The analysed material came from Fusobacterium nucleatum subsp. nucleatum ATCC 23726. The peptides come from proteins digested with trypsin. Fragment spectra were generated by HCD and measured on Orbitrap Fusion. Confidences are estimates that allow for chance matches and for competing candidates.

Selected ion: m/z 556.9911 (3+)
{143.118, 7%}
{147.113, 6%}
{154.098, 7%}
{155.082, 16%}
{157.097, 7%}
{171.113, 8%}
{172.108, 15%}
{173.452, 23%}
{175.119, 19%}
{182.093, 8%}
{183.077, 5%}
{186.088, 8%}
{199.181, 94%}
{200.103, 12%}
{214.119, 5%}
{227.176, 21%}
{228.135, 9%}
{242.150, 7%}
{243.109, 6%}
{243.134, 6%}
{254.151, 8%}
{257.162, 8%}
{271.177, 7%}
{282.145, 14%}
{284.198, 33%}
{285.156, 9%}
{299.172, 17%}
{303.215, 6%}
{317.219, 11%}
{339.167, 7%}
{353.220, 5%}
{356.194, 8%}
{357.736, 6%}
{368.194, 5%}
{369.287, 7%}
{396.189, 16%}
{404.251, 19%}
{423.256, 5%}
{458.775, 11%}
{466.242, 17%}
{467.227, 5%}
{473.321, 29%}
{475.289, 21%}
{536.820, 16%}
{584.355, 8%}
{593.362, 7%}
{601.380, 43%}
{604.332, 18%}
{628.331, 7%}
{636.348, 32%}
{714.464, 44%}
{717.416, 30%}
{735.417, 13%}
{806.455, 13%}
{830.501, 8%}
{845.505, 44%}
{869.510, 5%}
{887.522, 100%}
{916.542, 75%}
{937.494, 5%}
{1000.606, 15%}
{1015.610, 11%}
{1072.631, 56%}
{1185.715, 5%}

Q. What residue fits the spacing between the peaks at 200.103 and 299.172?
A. The separation is 99.069, consistent with valine (V) at residue mass 99.068.

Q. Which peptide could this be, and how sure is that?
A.
1. QAVGGAIGVAMLQGIKR - firm

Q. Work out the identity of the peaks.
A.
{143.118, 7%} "internal AV-28"
{147.113, 6%} "none"
{154.098, 7%} "none"
{155.082, 16%} "none"
{157.097, 7%} "internal VG"
{171.113, 8%} "internal AV"
{172.108, 15%} "a2"
{173.452, 23%} "none"
{175.119, 19%} "y1"
{182.093, 8%} "b2-18"
{183.077, 5%} "b2-17"
{186.088, 8%} "internal QG"
{199.181, 94%} "none"
{200.103, 12%} "b2"
{214.119, 5%} "internal VGG"
{227.176, 21%} "none"
{228.135, 9%} "internal AVG"
{242.150, 7%} "internal LQ"
{243.109, 6%} "none"
{243.134, 6%} "none"
{254.151, 8%} "none"
{257.162, 8%} "none"
{271.177, 7%} "a3"
{282.145, 14%} "b3-17"
{284.198, 33%} "none"
{285.156, 9%} "internal AVGG"
{299.172, 17%} "b3"
{303.215, 6%} "y2"
{317.219, 11%} "none"
{339.167, 7%} "b4-17"
{353.220, 5%} "none"
{356.194, 8%} "b4"
{357.736, 6%} "y6(2+)"
{368.194, 5%} "none"
{369.287, 7%} "none"
{396.189, 16%} "b5-17"
{404.251, 19%} "none"
{423.256, 5%} "y7(2+)"
{458.775, 11%} "y8(2+)"
{466.242, 17%} "b6-18"
{467.227, 5%} "b6-17"
{473.321, 29%} "y4"
{475.289, 21%} "none"
{536.820, 16%} "y10(2+)"
{584.355, 8%} "y5-17"
{593.362, 7%} "y11(2+)"
{601.380, 43%} "y5"
{604.332, 18%} "none"
{628.331, 7%} "none"
{636.348, 32%} "b8-18"
{714.464, 44%} "y6"
{717.416, 30%} "none"
{735.417, 13%} "b9-18"
{806.455, 13%} "b10-18"
{830.501, 8%} "none"
{845.505, 44%} "y7"
{869.510, 5%} "none"
{887.522, 100%} "none"
{916.542, 75%} "y8"
{937.494, 5%} "b11-18"
{1000.606, 15%} "none"
{1015.610, 11%} "y9"
{1072.631, 56%} "y10"
{1185.715, 5%} "y11"
Probably co-isolated: IIGLLEASGIK/2 at m/z 557.35, with 147.113 (y1), 227.176 (b2), 284.198 (b3), 317.219 (y3), 404.251 (y4), 475.289 (y5), 604.332 (y6), 717.416 (y7), 830.501 (y8), 887.522 (y9), 1000.606 (y10)